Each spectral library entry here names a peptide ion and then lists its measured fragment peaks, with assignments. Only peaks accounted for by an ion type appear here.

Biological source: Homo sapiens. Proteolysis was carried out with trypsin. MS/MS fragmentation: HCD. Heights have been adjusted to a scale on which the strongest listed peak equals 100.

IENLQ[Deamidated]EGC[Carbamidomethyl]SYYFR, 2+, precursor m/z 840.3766
175.119; 40.3 "y1"
200.139; 52.1 "int. NL-CO"
215.138; 57.7 "a2"
226.082; 19.9 "int. EN-H2O"
228.134; 19.0 "int. NL"
243.133; 90.0 "b2"
244.092; 35.7 "int. EN"
305.160; 10.2 "y2-NH3"
322.187; 16.8 "y2"
339.166; 16.1 "b3-H2O"
357.176; 73.0 "b3"
485.251; 23.6 "y3"
648.316; 7.9 "y4"
735.345; 18.1 "y5"
895.376; 18.8 "y6"
952.398; 80.8 "y7"
1063.430; 8.4 "y8-H2O"
1081.438; 85.7 "y8"
1210.485; 100.0 "y9"
1323.564; 33.7 "y10"
1420.587; 17.5 "y11-NH3"
1437.614; 29.7 "y11"
Probability: 99%

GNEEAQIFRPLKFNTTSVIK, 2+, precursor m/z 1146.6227
260.197; 12.1 "y2"
301.114; 8.9 "b3"
359.265; 10.0 "y3"
430.157; 9.1 "b4"
446.297; 19.7 "y4"
501.194; 12.0 "b5"
547.345; 13.4 "y5"
629.252; 13.0 "b6"
648.393; 10.1 "y6"
725.309; 10.5 "b7-NH3"
742.336; 14.8 "b7"
762.436; 12.3 "y7"
889.400; 7.5 "b8"
909.505; 18.2 "y8"
932.048; 17.8 "y16^2"
958.483; 8.1 "b17-H2O^2"
967.493; 9.0 "b17^2"
996.570; 13.9 "y17^2"
1008.021; 16.7 "b18-H2O^2"
1017.027; 37.0 "b18^2"
1045.506; 62.5 "b9"
1064.565; 9.7 "b19-H2O^2"
1065.061; 17.4 "b19-NH3^2"
1073.568; 51.6 "b19^2"
1137.617; 48.7 "precursor-H2O^2"
1138.114; 100.0 "precursor-NH3^2"
1247.734; 17.7 "y11"
1255.642; 27.8 "b11"
1383.738; 19.0 "b12"
1530.808; 10.3 "b13"
1550.904; 8.3 "y13"
Probability: 99%